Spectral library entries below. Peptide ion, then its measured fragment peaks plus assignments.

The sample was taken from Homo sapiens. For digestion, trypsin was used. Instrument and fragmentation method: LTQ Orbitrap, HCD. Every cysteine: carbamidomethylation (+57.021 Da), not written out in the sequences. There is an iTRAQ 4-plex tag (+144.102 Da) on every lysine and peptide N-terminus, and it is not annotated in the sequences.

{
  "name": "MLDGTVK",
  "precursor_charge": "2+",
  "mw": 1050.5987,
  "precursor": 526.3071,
  "ions": [[101.088, 13], [103.054, 5], [120.081, 12], [130.065, 10], [130.086, 5], [132.080, 10], [135.074, 5], [136.075, 6], [141.102, 10], [142.086, 5], [145.108, 33, "intact tag"], [147.074, 6], [156.100, 5], [167.092, 13], [169.097, 5], [175.119, 11], [204.134, 5], [236.086, 7], [238.091, 5], [246.193, 5], [273.167, 6], [274.188, 6, "y1-NH3"], [291.215, 65, "y1"], [301.199, 5], [362.252, 8], [388.267, 7], [390.285, 16, "y2"], [402.246, 10], [418.220, 6], [419.273, 5], [433.291, 6], [445.252, 42], [449.260, 10], [465.770, 11], [466.249, 5], [471.232, 6], [477.256, 11], [504.261, 31, "b3"], [528.290, 6], [530.345, 8, "y4-H2O"], [534.277, 13], [546.299, 37], [548.353, 38, "y4"], [600.384, 6], [631.297, 6], [642.331, 5], [643.315, 15], [648.321, 100], [660.342, 25], [663.380, 15, "y5"], [713.466, 22], [717.406, 5], [719.395, 8], [721.361, 7], [743.381, 6], [744.366, 7], [747.389, 25], [761.390, 24], [764.453, 5], [776.465, 14, "y6"], [794.365, 7], [832.428, 5], [907.556, 16], [908.538, 7]]
}
Certainty: 0.99

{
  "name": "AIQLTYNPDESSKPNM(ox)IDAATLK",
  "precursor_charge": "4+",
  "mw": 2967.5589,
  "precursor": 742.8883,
  "ions": [[107.049, 4], [119.049, 9], [125.071, 4], [136.076, 32, "imm(Y)"], [145.109, 27, "intact tag"], [147.044, 5], [152.107, 3], [153.066, 3], [167.081, 5], [185.092, 6, "internal-PD-CO"], [188.152, 12, "a1"], [195.077, 8], [197.128, 3], [212.103, 10, "internal-NP"], [213.087, 11, "internal-PD"], [216.146, 32, "b1"], [228.183, 4], [237.123, 6], [246.193, 4], [278.114, 3, "internal-YN"], [291.215, 71, "y1"], [293.076, 4], [295.141, 3], [301.199, 6], [301.235, 3, "a2"], [329.230, 25, "b2"], [342.130, 3, "internal-PDE"], [346.257, 12], [359.139, 4, "internal-PNM(ox)"], [360.235, 3, "internal-SK"], [363.203, 4], [394.743, 4], [404.299, 61, "y2"], [428.843, 3], [428.877, 3], [429.258, 3, "internal-SSK-H2O"], [429.294, 13, "a3"], [447.267, 3, "internal-SSK"], [456.287, 4], [457.289, 100, "b3"], [487.336, 4, "y3-H2O"], [505.347, 55, "y3"], [542.379, 7, "a4"], [558.299, 3], [558.373, 5, "y4-H2O"], [570.373, 32, "b4"], [572.297, 3], [576.305, 4], [576.383, 28, "y4"], [587.250, 5, "internal-PNM(ox)ID"], [617.832, 5], [627.394, 9], [629.409, 5, "y5-H2O"], [647.420, 35, "y5"], [653.410, 74, "b5-H2O"], [671.419, 14, "b5"], [674.353, 3, "y16 3+"], [762.447, 17, "y6"], [770.379, 5], [788.384, 8], [816.471, 5, "b6-H2O"], [875.531, 3, "y7"], [896.479, 3, "y14-NH3 2+"], [948.527, 3, "b7"]]
}
Certainty: 0.90

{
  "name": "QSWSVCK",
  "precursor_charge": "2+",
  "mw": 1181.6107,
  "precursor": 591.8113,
  "ions": [[101.087, 19], [103.054, 7], [110.071, 15], [120.081, 10], [130.065, 11], [132.080, 5], [136.075, 7], [141.102, 6], [145.108, 45, "intact tag"], [158.091, 7], [162.135, 11], [163.119, 6], [167.092, 14], [173.530, 7], [175.118, 15], [215.632, 5], [228.182, 7], [245.171, 10, "a1"], [246.192, 7], [273.167, 16, "b1"], [274.187, 5, "y1-NH3"], [291.214, 83, "y1"], [301.198, 6], [331.172, 11], [348.236, 10], [358.257, 9], [359.239, 9], [360.198, 5, "b2"], [360.237, 6], [362.252, 10], [374.250, 7], [378.246, 10], [383.217, 5], [388.232, 7], [388.266, 6], [402.245, 7], [405.257, 9], [433.233, 8, "y2-H2O"], [434.215, 12, "y2-NH3"], [451.244, 100, "y2"], [514.310, 6], [515.313, 8], [518.282, 10, "a3"], [545.303, 9], [550.313, 20, "y3"], [562.262, 6], [569.323, 8], [582.808, 6, "p-H2O 2+"], [583.295, 22, "p-NH3 2+"], [588.307, 14], [594.290, 5], [615.296, 7, "b4-H2O"], [637.344, 37, "y4"], [668.385, 5], [669.394, 6], [712.338, 19], [714.368, 8, "b5-H2O"], [722.856, 7], [778.400, 5], [796.444, 5], [823.426, 8, "y5"], [910.451, 11, "y6"], [1021.491, 5], [1038.518, 6]]
}
Certainty: 0.99

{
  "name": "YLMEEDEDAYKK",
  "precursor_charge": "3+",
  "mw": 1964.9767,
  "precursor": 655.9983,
  "ions": [[101.088, 18], [103.054, 15], [110.071, 72], [120.081, 35], [129.065, 9], [136.076, 36, "imm(Y)"], [141.065, 9], [145.108, 48, "intact tag"], [148.881, 16], [158.092, 12], [163.119, 11], [167.092, 19], [175.119, 30], [226.118, 12], [241.153, 9], [246.156, 18], [246.193, 9], [255.151, 13], [291.215, 90, "y1"], [301.199, 13], [344.240, 13], [348.237, 17], [359.204, 8], [363.742, 11, "y3 2+"], [372.237, 24], [383.703, 9], [388.233, 8], [388.266, 28], [399.261, 100, "y4 2+"], [402.246, 16], [404.300, 14], [444.259, 18], [450.245, 10], [456.773, 11, "y5 2+"], [461.285, 10], [465.259, 26], [481.300, 12], [488.282, 10], [504.240, 14], [507.744, 23], [509.294, 13], [512.289, 15, "y6-H2O 2+"], [512.785, 10, "y6-NH3 2+"], [521.296, 15, "y6 2+"], [563.415, 16, "y2"], [564.328, 20], [572.317, 43], [583.308, 11], [630.321, 8], [633.285, 16], [643.356, 51], [644.350, 12], [647.653, 9], [651.002, 14], [653.411, 12], [663.397, 9], [681.344, 8, "b4"], [704.320, 40], [742.423, 26], [745.382, 11], [766.389, 9], [773.373, 13, "y10 2+"], [803.388, 22], [874.427, 21]]
}
Certainty: 0.99